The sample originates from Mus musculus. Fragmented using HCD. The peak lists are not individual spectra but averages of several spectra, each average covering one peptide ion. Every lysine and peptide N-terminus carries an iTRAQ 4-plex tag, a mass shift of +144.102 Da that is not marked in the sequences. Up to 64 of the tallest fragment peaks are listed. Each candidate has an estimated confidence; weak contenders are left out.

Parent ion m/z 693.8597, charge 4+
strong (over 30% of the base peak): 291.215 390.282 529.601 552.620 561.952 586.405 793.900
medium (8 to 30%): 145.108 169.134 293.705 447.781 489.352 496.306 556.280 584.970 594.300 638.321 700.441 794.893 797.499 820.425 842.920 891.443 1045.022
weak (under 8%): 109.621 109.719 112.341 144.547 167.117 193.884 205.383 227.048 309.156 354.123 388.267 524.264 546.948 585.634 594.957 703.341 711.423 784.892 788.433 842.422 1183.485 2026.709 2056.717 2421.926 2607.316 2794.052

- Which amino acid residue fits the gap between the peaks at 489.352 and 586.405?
  Between the peaks lies a gap of 97.053, matching proline (P), for which the residue mass is 97.053.

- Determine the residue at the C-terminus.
  Lysine, i.e. K.

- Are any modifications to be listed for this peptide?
  Yes - phosphorylation on S13.

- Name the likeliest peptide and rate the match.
  TGIRTDSREDEIS(ph)PPPPNPVVK
Match probability: 95%
Close rivals: -

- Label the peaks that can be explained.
  145.11: whole tag | 291.22: y1 | 293.71: y4++ | 309.16: int PPN | 388.27: a3 | 390.28: y2 | 447.78: y7++ | 489.35: y3 | 496.31: y8++ | 586.41: y4 | 638.32: b10++ | 700.44: y5 | 788.43: b6 | 793.90: b13-H3PO4++ | 797.50: y6 | 842.42: b14-H3PO4++ | 1045.02: b18-H3PO4++

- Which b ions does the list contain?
  b6 and b10.

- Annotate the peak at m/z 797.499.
  m/z 797.499: y6, the last 6 residues (PNPVVK), charge 1+.

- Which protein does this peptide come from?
  cAMP-dependent protein kinase type I-alpha regulatory subunit (Prkar1a, Q9DBC7), residues 71 to 92.